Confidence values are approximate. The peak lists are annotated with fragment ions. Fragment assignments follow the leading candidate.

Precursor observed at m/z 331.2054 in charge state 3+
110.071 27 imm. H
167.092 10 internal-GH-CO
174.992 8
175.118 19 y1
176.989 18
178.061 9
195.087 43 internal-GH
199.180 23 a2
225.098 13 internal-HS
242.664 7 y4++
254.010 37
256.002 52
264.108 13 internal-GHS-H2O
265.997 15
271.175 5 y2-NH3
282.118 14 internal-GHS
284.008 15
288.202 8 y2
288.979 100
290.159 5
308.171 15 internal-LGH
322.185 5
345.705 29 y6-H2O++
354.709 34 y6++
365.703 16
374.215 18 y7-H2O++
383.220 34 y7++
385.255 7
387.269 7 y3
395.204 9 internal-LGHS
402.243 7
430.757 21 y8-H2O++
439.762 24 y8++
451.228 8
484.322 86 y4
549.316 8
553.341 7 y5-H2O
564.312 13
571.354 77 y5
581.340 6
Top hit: LLGHSPVLR
Confidence: 99%
Modifications: none; Elemental formula: C45H78N14O11; Monoisotopic mass: 990.5974 Da; Error: -3.1 ppm; Bond coverage: 8 of 8; Source protein: M-phase inducer phosphatase 2 (CDC25B, P30305); Taxon: Homo sapiens; Neutral mass: 990.594 Da

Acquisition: Sample origin: Homo sapiens. The protease here was trypsin. The spectra were recorded with HCD fragmentation.